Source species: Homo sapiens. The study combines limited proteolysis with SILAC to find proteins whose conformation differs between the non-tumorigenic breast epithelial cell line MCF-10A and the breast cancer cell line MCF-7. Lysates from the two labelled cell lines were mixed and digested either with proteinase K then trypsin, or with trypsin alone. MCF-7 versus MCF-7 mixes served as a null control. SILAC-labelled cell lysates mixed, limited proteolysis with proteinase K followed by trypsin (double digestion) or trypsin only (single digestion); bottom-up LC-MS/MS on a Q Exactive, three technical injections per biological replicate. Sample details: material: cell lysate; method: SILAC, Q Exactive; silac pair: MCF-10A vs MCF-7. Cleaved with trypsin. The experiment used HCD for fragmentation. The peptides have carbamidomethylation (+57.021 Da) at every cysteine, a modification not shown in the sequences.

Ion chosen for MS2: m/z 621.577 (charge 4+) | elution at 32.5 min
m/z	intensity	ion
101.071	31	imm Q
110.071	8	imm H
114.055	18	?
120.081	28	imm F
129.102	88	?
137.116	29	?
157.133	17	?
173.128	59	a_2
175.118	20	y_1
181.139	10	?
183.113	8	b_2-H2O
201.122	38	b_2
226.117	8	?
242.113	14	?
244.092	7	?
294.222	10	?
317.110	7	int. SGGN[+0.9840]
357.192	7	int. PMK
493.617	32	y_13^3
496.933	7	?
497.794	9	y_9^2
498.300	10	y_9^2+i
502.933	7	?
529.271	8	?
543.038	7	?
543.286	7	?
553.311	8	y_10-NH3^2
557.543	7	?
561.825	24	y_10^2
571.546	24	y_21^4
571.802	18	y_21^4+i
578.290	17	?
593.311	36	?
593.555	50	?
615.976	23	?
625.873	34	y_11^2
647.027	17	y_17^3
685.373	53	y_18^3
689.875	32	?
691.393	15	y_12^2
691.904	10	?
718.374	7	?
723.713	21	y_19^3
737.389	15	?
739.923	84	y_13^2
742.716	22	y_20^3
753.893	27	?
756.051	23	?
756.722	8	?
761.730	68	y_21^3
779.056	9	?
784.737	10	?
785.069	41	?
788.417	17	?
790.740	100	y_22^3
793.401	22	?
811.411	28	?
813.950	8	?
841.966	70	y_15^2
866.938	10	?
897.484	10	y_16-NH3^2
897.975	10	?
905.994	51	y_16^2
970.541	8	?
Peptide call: ISGGN[+0.9840]DKQGFPMKQGVLTHGRVR
Certainty: highly likely, 90%
Other contenders: ISGGNDKQ[+0.9840]GFPMKQGVLTHGRVR, less likely, 5%
Localization is not certain.
PTMs: deamidation on N5
Elemental formula: C106H175N35O32S
Calculated mass: 2482.2863 Da
Matched intensity: 57%
From protein: Small ribosomal subunit protein eS6 (RPS6, P62753)
Position in protein: 52-74
Order taken from the database: G9-F10, G15-V22